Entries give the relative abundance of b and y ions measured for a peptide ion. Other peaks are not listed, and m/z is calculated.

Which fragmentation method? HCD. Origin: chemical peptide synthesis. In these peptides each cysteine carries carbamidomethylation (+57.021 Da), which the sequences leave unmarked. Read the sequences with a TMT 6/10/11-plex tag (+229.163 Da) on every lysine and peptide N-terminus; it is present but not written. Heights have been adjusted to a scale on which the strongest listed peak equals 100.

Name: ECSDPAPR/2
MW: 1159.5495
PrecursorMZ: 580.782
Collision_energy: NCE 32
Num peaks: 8
175.119 2 y1
272.172 2 y2
359.213 2 b1
440.262 100 y4
519.243 1 b2
606.275 1 b3
721.302 85 b4
889.392 4 b6

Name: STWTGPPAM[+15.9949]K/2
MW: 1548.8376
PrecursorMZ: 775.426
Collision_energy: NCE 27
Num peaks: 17
317.202 46 b1
376.276 41 y1
394.731 12 y5++
418.250 45 b2
523.311 12 y2
604.329 52 b3
617.329 7 y9++
691.401 17 y4
705.377 80 b4
762.398 100 b5
788.454 67 y5
845.475 71 y6
946.523 36 y7
1027.541 9 b8
1132.602 21 y8
1174.576 12 b9
1233.650 14 y9

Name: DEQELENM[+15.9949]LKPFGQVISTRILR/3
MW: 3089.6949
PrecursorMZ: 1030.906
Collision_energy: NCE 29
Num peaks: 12
175.119 100 y1
345.197 83 b1
401.287 17 y3
474.240 67 b2
602.298 33 b3
693.914 50 y12++
731.341 50 b4
844.425 17 b5
852.948 67 b10++
872.543 17 y13++
973.468 33 b6
1386.822 17 y12

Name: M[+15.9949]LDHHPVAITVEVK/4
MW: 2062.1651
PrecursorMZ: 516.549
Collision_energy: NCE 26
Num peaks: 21
238.176 8 y2++
302.697 1 y3++
352.231 3 y4++
376.276 100 y1
382.869 3 b8+++
440.221 9 b5++
454.246 11 b10+++
475.344 75 y2
488.747 1 b6++
538.281 12 b7++
573.800 42 b8++
604.387 61 y3
605.317 4 b3
630.342 43 b9++
680.866 40 b10++
703.455 8 y4
730.400 13 b11++
742.376 4 b4
794.921 40 b12++
804.503 1 y5
879.434 9 b5

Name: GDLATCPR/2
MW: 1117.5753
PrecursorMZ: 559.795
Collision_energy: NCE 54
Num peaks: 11
175.119 22 y1
272.172 20 y2
287.192 8 b1
402.219 100 b2
432.202 4 y3
515.303 45 b3
533.250 2 y4
586.340 27 b4
604.287 3 y5
687.387 3 b5
717.371 10 y6

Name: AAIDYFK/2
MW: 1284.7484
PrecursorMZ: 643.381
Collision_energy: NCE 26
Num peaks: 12
301.207 29 b1
372.244 36 b2
376.276 22 y1
485.328 29 b3
523.344 11 y2
600.355 100 b4
686.407 91 y3
763.419 13 b5
801.434 27 y4
910.487 10 b6
914.518 15 y5
985.556 20 y6

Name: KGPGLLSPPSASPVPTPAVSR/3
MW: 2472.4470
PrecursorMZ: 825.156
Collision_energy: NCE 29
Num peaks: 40
175.119 4 y1
262.151 2 y2
265.158 1 y5++
322.728 2 b2++
364.208 3 y7++
399.766 5 b4++
456.308 31 b5++
462.269 1 y9++
512.850 42 b6++
529.309 10 y5
556.366 81 b7++
587.428 10 b1
604.892 6 b8++
630.357 2 y6
633.346 6 y13++
644.450 4 b2
681.872 100 y14++
696.934 12 b10++
725.388 2 y15++
727.410 42 y7
732.453 13 b11++
775.969 21 b12++
798.524 3 b4
824.495 13 b13++
826.478 5 y8
874.030 7 b14++
911.608 15 b5
923.531 55 y9
973.080 1 b16++
1010.563 26 y10
1024.692 24 b6
1081.600 11 y11
1111.724 64 b7
1168.632 13 y12
1265.685 44 y13
1362.738 34 y14
1449.770 13 y15
1463.899 2 b11
1550.931 3 b12
1562.854 3 y16

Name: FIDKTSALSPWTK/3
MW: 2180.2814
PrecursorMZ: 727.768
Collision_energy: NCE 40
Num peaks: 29
376.276 65 y1
377.239 38 b1
380.731 7 y4++
477.323 71 y2
481.807 11 b4++
490.323 16 b2
532.331 13 b5++
575.847 45 b6++
605.350 66 b3
611.366 62 b7++
663.403 35 y3
667.908 36 b8++
711.424 38 b9++
760.456 100 y4
788.977 18 y10++
846.490 8 y11++
847.488 45 y5
852.990 2 b11++
903.032 6 y12++
960.572 16 y6
962.608 6 b4
1031.609 9 y7
1063.655 8 b5
1118.641 9 y8
1150.687 11 b6
1219.688 9 y9
1221.724 17 b7
1334.808 8 b8
1421.840 11 b9

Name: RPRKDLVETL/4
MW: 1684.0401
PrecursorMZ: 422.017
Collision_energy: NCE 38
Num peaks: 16
132.102 38 y1
193.639 1 b1++
233.150 14 y2
320.216 5 b3++
332.899 4 b4+++
371.242 100 b5+++
386.271 4 b1
408.936 39 b6+++
441.959 35 b7+++
484.973 71 b8+++
518.656 4 b9+++
556.359 7 b5++
612.901 2 b6++
650.395 1 y9++
662.435 1 b7++
726.956 2 b8++

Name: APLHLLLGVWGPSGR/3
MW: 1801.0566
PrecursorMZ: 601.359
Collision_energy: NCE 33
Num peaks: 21
175.119 2 y1
301.207 2 b1
324.705 100 b4++
330.167 1 y6++
381.247 85 b5++
416.225 4 y4
437.789 38 b6++
473.247 18 y5
494.331 13 b7++
511.344 24 b3
522.842 30 b8++
572.376 5 b9++
648.403 11 b4
659.326 26 y6
693.927 4 b11++
758.394 8 y7
761.487 2 b5
815.416 42 y8
928.500 23 y9
1041.584 14 y10
1154.668 6 y11

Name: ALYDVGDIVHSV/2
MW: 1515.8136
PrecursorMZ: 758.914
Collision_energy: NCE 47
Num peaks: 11
118.086 2 y1
205.118 5 y2
301.207 97 b1
342.177 16 y3
414.291 68 b2
577.355 22 b3
692.382 100 b4
791.450 9 b5
848.472 7 b6
963.498 58 b7
1076.583 3 b8

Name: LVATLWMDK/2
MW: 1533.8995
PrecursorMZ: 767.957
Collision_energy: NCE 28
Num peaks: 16
343.254 48 b1
376.276 100 y1
442.323 49 b2
491.303 17 y2
513.360 30 b3
614.407 26 b4
622.343 25 y3
727.492 49 b5
808.422 56 y4
913.571 19 b6
921.507 19 y5
1022.554 20 y6
1044.611 7 b7
1093.591 27 y7
1159.638 36 b8
1192.660 18 y8

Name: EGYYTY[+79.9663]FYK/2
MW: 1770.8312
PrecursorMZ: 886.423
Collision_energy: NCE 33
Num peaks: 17
359.213 91 b1
376.276 100 y1
416.234 47 b2
539.339 45 y2
579.298 80 b3
597.278 2 y6++
686.407 36 y3
742.361 50 b4
843.409 28 b5
929.437 21 y4
1030.485 30 y5
1086.438 15 b6
1193.548 32 y6
1233.507 17 b7
1356.611 8 y7
1396.570 16 b8
1413.633 27 y8